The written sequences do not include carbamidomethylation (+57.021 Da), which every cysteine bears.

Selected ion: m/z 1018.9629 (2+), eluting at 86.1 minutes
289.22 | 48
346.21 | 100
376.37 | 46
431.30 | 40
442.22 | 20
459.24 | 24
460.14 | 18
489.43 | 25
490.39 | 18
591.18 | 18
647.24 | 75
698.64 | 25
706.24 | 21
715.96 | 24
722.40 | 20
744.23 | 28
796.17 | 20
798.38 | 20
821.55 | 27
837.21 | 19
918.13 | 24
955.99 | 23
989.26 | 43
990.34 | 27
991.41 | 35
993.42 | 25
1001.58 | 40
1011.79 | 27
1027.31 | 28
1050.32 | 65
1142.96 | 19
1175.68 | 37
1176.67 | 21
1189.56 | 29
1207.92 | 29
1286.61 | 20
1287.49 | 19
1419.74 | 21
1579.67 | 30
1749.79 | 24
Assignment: CQGICDQWDNLGTLTQK, 99%
Mods: only the fixed ones | Chemical formula: C84H133N25O30S2 | Error: +1.0 ppm | Intensity explained: 31% | Bonds covered: 6 of 16 | Measured neutral mass: 2035.911 Da | Order taken from the database: C1-Q2, C5-Q7, W8-T13, T15-K17
Labelled peaks:
| m/z | ion |
|---|---|
| 346.21 | b3 |
| 289.22 | b2 |
| 376.37 | y3 |
| 431.30 | a4 |
| 1175.68 | y10 |
| 489.43 | y4 |
| 459.24 | b4 |
| 706.24 | a6 |
| 1176.67 | y10 isotope |
| 442.22 | b4-NH3 |

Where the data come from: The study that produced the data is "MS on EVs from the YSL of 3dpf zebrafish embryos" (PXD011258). The specimen is from Danio rerio. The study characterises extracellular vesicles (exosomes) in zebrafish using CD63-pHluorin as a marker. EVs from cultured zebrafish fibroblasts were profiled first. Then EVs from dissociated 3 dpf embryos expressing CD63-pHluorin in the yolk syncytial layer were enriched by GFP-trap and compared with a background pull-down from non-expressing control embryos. The sample: material: extracellular vesicles. The digest was prepared with trypsin. Tandem mass spectra were obtained on LTQ Orbitrap by means of HCD fragmentation. Low-resolution MS/MS; allow 0.5 m/z on fragment masses.